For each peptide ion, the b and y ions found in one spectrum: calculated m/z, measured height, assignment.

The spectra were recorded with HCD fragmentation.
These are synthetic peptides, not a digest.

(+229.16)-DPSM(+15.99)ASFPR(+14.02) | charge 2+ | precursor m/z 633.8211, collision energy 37
	189.135 [15] (y(1)+)
	286.187 [8] (y(2)+)
	345.197 [100] (b(1)+)
	433.256 [6] (y(3)+)
	442.250 [2] (b(2)+)
	461.726 [1] (y(8)++)
	520.288 [5] (y(4)+)
	529.282 [6] (b(3)+)
	591.325 [9] (y(5)+)
	676.317 [3] (b(4)+)
	747.354 [2] (b(5)+)
	834.386 [5] (b(6)+)
	922.445 [10] (y(8)+)
	981.455 [4] (b(7)+)

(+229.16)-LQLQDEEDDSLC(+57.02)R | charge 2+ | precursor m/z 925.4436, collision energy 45
	175.119 [68] (y(1)+)
	335.150 [19] (y(2)+)
	343.254 [96] (b(1)+)
	448.234 [9] (y(3)+)
	471.313 [100] (b(2)+)
	535.266 [89] (y(4)+)
	584.397 [26] (b(3)+)
	650.293 [33] (y(5)+)
	712.456 [13] (b(4)+)
	765.320 [6] (y(6)+)
	827.482 [25] (b(5)+)
	894.362 [4] (y(7)+)
	956.525 [6] (b(6)+)
	1023.405 [9] (y(8)+)
	1085.568 [1] (b(7)+)
	1138.432 [2] (y(9)+)
	1200.595 [2] (b(8)+)
	1315.621 [3] (b(9)+)
	1379.574 [1] (y(11)+)

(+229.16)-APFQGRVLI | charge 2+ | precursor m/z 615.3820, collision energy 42
	132.102 [5] (y(1)+)
	245.186 [13] (y(2)+)
	301.207 [100] (b(1)+)
	344.254 [1] (y(3)+)
	398.260 [9] (b(2)+)
	443.758 [51] (b(6)++)
	493.293 [6] (b(7)++)
	500.355 [2] (y(4)+)
	545.328 [50] (b(3)+)
	549.835 [5] (b(8)++)
	557.377 [10] (y(5)+)
	673.387 [22] (b(4)+)
	685.436 [10] (y(6)+)
	730.409 [13] (b(5)+)
	832.504 [11] (y(7)+)
	929.557 [72] (y(8)+)